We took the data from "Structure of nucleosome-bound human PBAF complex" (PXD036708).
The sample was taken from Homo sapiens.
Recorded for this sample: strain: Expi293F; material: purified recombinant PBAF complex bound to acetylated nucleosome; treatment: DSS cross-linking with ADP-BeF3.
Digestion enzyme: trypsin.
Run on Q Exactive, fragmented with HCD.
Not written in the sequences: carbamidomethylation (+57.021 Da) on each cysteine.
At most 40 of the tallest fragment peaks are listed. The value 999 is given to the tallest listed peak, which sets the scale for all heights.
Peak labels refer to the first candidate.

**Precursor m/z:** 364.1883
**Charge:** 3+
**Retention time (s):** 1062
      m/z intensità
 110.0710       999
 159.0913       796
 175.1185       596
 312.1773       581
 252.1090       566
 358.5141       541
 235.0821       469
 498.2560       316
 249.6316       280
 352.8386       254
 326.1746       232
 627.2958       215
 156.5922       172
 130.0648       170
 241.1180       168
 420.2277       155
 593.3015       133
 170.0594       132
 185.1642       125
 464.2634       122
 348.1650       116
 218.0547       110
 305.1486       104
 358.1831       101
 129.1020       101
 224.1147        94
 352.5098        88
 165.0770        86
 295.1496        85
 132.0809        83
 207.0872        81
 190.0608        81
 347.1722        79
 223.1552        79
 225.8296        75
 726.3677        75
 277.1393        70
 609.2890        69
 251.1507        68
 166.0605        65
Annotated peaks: 110.0710 (Imm-H), 156.5922 (y2++), 159.0913 (Imm-W), 175.1185 (y1+), 223.1552 (int(HL-CO)), 224.1147 (a2+), 235.0821 (b2-NH3+), 241.1180 (y3-NH3++), 249.6316 (y3++), 251.1507 (int(HL)), 252.1090 (b2+), 295.1496 (y2-NH3+), 305.1486 (y4-H2O++), 312.1773 (y2+), 326.1746 (y7+++), 348.1650 (b3-NH3+), 358.1831 (p-H2O+++), 358.5141 (p-NH3+++), 420.2277 (y6++), 464.2634 (b4+), 498.2560 (y3+), 593.3015 (b5+), 609.2890 (y4-H2O+), 627.2958 (y4+), 726.3677 (y5+)
Suggested sequence: NHLVEWHR
Confidence: confident
Molecular formula: C49H71N17O12
Precursor mass error: -3.4 ppm
Explained intensity: 82%
Neutral mass: 1089.543 Da
Termini: one end was not made by the enzyme